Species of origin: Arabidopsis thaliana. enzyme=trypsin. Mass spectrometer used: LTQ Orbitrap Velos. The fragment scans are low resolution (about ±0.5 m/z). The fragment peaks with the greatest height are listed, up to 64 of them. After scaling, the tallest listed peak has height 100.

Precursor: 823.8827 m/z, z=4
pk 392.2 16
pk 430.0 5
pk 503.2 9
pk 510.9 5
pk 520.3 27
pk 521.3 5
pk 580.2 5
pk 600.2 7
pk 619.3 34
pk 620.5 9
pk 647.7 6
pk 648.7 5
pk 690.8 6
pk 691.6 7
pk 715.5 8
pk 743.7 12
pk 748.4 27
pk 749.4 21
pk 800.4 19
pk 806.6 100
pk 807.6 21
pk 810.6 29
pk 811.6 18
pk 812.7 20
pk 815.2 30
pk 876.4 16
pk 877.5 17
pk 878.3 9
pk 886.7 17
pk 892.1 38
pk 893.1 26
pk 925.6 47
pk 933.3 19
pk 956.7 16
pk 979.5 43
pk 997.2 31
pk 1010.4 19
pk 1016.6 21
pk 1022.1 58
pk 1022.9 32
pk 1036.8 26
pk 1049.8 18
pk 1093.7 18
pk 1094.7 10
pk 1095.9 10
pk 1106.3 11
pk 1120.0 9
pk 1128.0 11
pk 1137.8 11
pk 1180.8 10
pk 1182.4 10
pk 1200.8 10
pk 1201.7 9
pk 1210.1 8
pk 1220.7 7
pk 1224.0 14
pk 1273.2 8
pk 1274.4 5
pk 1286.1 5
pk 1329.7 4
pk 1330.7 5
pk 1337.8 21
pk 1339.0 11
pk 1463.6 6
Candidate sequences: unassigned